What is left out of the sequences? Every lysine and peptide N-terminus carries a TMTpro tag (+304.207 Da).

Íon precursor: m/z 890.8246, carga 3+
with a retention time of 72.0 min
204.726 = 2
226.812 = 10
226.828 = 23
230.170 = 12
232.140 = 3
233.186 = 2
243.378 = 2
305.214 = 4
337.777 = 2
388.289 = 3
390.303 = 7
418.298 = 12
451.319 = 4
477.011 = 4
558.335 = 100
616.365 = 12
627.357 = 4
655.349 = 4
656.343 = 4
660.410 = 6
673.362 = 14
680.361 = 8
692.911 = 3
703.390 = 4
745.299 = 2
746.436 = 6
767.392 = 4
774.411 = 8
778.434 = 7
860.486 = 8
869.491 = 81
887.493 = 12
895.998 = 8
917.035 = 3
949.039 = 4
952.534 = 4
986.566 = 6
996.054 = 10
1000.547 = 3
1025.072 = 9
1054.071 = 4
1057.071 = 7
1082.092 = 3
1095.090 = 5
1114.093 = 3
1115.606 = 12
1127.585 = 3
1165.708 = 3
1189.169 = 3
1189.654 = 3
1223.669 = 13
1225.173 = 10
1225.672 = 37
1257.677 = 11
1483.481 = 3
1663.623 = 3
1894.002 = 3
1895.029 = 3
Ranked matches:
1) LM(ox)DSIAKGDEVLTN(deam)GGLVGR (confidence 99%)
Chemical formula: C102[13C]14H198N26[15N]4O38S
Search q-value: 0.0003
Observed mass: 2669.452 Da
Residues whose order the peaks leave open: M2-D3, K7-D9, L17-V18, G19-R20
Peak labels: y2 232.140; y6 558.335; y7 673.362; y8 774.411; y9 887.493; y10 986.566; y11 1115.606; y14²⁺ 860.486; y15²⁺ 895.998; y16²⁺ 952.534; y17²⁺ 996.054; b1 418.298; b3 680.361; b4 767.392; b9²⁺ 778.434; b12²⁺ 949.039; b14²⁺ 1057.071; b16²⁺ 1114.093; y9-H2O 869.491; b3-CH4SO 616.365; b4-CH4SO 703.390; a1 390.303; intact tag 305.214

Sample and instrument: The proteins were cleaved with trypsin. The mass spectrometer used for acquisition was Orbitrap Fusion Lumos.